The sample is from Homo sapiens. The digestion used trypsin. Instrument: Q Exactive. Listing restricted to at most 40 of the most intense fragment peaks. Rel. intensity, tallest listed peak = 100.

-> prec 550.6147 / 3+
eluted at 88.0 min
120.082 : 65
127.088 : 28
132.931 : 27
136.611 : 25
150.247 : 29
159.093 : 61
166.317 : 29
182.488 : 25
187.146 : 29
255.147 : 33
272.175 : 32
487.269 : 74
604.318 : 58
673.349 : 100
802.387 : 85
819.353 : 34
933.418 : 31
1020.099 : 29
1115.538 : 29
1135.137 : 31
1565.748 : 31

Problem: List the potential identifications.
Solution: LTFQNLMEWTNPR
Confidence in the match: very strong
Could also be: n/a

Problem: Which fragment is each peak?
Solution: 120.082 -> F immonium, 159.093 -> W immonium, 187.146 -> a_2, 255.147 -> y_2-NH3, 272.175 -> y_2, 487.269 -> y_4, 604.318 -> b_5, 673.349 -> y_5, 802.387 -> y_6

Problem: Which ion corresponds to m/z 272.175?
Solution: The peak at m/z 272.175 is the ion y_2, which here means the last 2 residues (PR), charge 1+.

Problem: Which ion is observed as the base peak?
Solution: m/z 673.349 = y_5; the last 5 residues (WTNPR), charge 1+.

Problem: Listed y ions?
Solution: y2, y4, y5 and y6.